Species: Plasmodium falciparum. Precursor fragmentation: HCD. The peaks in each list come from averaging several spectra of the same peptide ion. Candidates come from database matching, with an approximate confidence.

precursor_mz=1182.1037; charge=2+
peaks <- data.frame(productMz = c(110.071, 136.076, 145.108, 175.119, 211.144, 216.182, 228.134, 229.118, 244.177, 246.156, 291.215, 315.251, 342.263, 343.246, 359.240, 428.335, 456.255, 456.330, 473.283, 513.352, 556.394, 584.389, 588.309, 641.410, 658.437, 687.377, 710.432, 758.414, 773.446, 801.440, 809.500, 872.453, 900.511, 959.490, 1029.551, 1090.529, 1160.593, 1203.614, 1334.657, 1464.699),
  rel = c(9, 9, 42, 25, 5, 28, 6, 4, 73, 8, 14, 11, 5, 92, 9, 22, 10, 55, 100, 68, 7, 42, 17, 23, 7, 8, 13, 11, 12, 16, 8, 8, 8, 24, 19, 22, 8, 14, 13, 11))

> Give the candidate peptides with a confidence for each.
(+144.10)-VVLGAGC(+57.02)VEMLMSNAVDNLAR (prob. 99%)

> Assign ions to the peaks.
145.108: cleaved tag
175.119: y1
216.182: a1
228.134: int NL
229.118: int VE
244.177: b1
246.156: y2
315.251: a2
343.246: b2
359.240: y3
428.335: a3
456.255: y4-NH3
456.330: b3
473.283: y4
513.352: b4
556.394: a5
584.389: b5
588.309: y5
641.410: b6
687.377: y6
758.414: y7
773.446: a7
801.440: b7
872.453: y8
900.511: b8
959.490: y9
1029.551: b9
1090.529: y10
1160.593: b10
1203.614: y11
1334.657: y12

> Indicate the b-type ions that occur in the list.
b1, b2, b3, b4, b5, b6, b7, b8, b9 and b10.

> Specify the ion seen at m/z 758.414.
m/z 758.414 is y7: the last 7 residues (AVDNLAR), charge 1+.

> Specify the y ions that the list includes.
y1, y2, y3, y4, y5, y6, y7, y8, y9, y10, y11 and y12.